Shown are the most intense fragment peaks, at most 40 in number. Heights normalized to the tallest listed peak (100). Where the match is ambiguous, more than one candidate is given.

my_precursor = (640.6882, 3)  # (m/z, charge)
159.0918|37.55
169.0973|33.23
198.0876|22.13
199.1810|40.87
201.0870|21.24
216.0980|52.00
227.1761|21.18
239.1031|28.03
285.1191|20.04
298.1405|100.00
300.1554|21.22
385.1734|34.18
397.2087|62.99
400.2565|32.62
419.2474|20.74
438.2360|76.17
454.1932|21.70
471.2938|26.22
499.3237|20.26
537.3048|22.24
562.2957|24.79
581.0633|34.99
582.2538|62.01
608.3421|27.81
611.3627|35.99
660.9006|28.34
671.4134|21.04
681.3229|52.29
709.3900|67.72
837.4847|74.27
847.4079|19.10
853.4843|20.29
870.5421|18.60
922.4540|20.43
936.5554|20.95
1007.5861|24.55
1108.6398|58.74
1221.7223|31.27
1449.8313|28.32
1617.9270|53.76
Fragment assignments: 169.0973 int. PA; 198.0876 b2-H2O; 201.0870 int. AE; 216.0980 b2; 239.1031 y2; 285.1191 b3-H2O; 298.1405 int. PAE; 300.1554 int. AEV; 385.1734 int. SPAE; 397.2087 int. PAEV; 400.2565 int. TAVK; 419.2474 y8²⁺; 438.2360 y4; 454.1932 b5-NH3; 537.3048 y5; 582.2538 b6-H2O; 608.3421 y6; 611.3627 y12²⁺; 660.9006 y13²⁺; 681.3229 b7-H2O; 709.3900 y7; 837.4847 y8; 936.5554 y9; 1007.5861 y10; 1108.6398 y11; 1221.7223 y12; 1449.8313 y14; 1617.9270 y16
Assignment: QSSPAEVITAVKTAVKAGY, very strong, 99%
Formula: C85H142N22O28
Calculated monoisotopic mass: 1919.0364 Da
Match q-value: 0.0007
Organism: Caenorhabditis elegans
Observed mass: 1919.043 Da
Order taken from the database: Q1-S2, P4-A5, K16-A17, G18-Y19

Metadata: The sample originates from Caenorhabditis elegans. Sample details: strain: syp-4::ha(ie29); gfp::cosa-1(meIs8); genotype: HA-tagged SYP-4, GFP-tagged COSA-1; material: meiotic nuclei from germline; time: young adult (48 hours after L1); medium: peptone-enriched nematode growth medium with E. coli OP50; treatment: bait: anti-HA antibody (SYP-4::HA); extract: anti-HA immunoprecipitation, in-gel digestion. Peptides were produced with chymotrypsin as the protease.